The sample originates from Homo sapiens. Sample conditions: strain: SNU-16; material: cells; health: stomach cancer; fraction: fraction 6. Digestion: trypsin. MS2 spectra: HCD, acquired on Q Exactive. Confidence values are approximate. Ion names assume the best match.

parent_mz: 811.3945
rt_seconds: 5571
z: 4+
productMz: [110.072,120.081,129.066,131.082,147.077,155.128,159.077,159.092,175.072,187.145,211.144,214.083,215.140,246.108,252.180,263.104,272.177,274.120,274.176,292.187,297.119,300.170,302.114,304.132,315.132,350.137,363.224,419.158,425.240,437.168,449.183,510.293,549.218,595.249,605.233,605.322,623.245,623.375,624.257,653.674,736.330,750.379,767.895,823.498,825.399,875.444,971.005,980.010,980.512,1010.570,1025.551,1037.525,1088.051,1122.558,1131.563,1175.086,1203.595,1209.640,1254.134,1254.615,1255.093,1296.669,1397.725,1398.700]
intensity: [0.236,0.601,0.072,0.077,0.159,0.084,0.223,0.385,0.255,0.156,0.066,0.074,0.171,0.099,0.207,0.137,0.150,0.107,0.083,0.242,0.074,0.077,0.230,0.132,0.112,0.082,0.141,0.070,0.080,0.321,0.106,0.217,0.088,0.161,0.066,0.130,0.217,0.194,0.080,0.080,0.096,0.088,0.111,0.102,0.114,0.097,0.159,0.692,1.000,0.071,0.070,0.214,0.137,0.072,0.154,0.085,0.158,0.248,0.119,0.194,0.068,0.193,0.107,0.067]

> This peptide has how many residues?
A total of 30 residues.

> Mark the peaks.
y1 +K(+8.01) 155.128, y2 +H 292.187, y3 +A 363.224, y4 +F 510.293, y5 +L 623.375, y7 +SL 823.498, y9 +SD 1025.551, y11 +PS 1209.640, y11²⁺ 605.322, y12 +S 1296.669, y13 +T 1397.725, y14²⁺ +H 767.895, y15²⁺ +D 825.399, y18²⁺ +PLV 980.010, y18³⁺ 653.674, y19²⁺ +D 1037.525, y20²⁺ +T 1088.051, y21²⁺ +S 1131.563, y22²⁺ +S 1175.086, y23²⁺ +G 1203.595, y24²⁺ +T 1254.134, b2 +SS 175.072, b4 +FD 437.168, b5 +W 623.245, b6 +L 736.330, y2-H2O 274.176, y18-H2O²⁺ 971.005, y21-H2O²⁺ 1122.558, b3-H2O 304.132, b4-H2O 419.158, b5-H2O 605.233, a2 147.077, a5 595.249, internal TG-CO 131.082, internal TG 159.077, internal LT-CO 187.145, internal PL 211.144, internal LT 215.140, internal TGS 246.108, internal FD 263.104, internal WL-CO 272.177, internal DW-CO 274.120, internal WL 300.170, internal DW 302.114, internal SFD 350.137, internal DPLV 425.240, internal FDW 449.183, immonium H 110.072, immonium F 120.081, immonium W 159.092, y18²⁺ isotope 980.512

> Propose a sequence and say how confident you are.
SSFDWLTGSSTDPLVDHTSPSSDSLLFAHK(+8.01) (prob. 0.99)